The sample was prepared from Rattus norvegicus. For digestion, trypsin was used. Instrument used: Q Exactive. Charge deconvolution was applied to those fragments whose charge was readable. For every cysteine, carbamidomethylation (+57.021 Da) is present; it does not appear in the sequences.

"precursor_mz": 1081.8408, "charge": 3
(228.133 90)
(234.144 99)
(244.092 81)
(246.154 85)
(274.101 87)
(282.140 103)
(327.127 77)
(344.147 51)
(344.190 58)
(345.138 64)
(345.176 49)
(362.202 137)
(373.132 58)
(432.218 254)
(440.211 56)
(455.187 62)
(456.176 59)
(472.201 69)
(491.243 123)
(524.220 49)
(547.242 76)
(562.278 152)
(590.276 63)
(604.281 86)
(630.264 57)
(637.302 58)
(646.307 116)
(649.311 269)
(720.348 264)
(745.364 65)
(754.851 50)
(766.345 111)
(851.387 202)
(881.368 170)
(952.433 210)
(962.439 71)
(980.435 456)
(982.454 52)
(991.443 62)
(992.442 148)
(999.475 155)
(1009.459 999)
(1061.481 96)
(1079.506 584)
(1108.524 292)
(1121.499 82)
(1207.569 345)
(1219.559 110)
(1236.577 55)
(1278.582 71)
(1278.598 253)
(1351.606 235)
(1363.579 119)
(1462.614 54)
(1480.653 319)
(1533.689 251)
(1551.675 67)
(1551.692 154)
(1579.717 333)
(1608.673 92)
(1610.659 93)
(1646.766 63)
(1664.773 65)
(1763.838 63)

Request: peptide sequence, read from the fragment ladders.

Since the precursor at m/z 1081.8408 has charge 3+, its neutral mass is 3242.501 Da.

y series from the C-terminal end, starting value H2O + H+ (19.018):
y2 234.144: +215.126 = a gap, perhaps K + S
y3 362.202: +128.058 = Q
y4 491.243: +129.041 = E
y5 562.278: +71.035 = A
y6 649.311: +87.033 = S
y7 720.348: +71.037 = A
y8 851.387: +131.039 = M
y9 952.433: +101.046 = T
y10 1009.459: +57.026 = G
y11 1108.524: +99.065 = V
y12 1236.577: +128.053 = Q
y13 1351.606: +115.029 = D
y14 1480.653: +129.047 = E
y15 1579.717: +99.064 = V
Mass difference, last y ion to MH+: 1663.79 = a gap of unknown composition

b series, read from the N-terminus, beginning at a proton (1.007):
b? 524.220: +523.213 = a gap of unknown composition
b? 637.302: +113.082 = L/I
b? 766.345: +129.043 = E
b? 881.368: +115.023 = D
b? 980.435: +99.067 = V
b? 1079.506: +99.071 = V
b? 1207.569: +128.063 = Q
b? 1278.598: +71.029 = A
b? 1551.692: +273.094 = a gap, perhaps S + W
b? 1664.773: +113.081 = L/I
b? 1763.838: +99.065 = V

So far the sequence reads {523.213}LEDVVQA{273.094}LVEDQVGTMASAEQ{215.126}, with masses in place of the unread parts. L = Leu or Ile.

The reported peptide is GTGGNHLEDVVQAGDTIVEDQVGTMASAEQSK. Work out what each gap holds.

GTGGNH weighs 523.214, for the gap of 523.213.
GDT weighs 273.096, for the gap of 273.094.
SK weighs 215.127, for the gap of 215.126.
Its calculated mass is 3242.500 Da, and the precursor gives 3242.501.

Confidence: 99%
Ion assignments:
1009.459	y10
1079.506	b11
980.435	b10
1207.569	b12
1579.717	y15
1480.653	y14
1108.524	y11
649.311	y6
720.348	y7
1278.598	b13
1533.689	b16-H2O
1351.606	y13
952.433	y9
851.387	y8
881.368	b9
1551.692	b16
562.278	y5
362.202	y3
491.243	y4
766.345	b8
1219.559	y12-NH3
234.144	y2
228.133	int VQ
274.101	int GDT
604.281	b12++
244.092	int DQ
327.127	int EQS-H2O
472.201	int VEDQ
1664.773	b17
345.138	int EQS
1646.766	b17-H2O
1763.838	b18
991.443	y10-H2O
373.132	int EDQ
637.302	b7
344.190	y3-H2O
1236.577	y12
345.176	y3-NH3
524.220	b6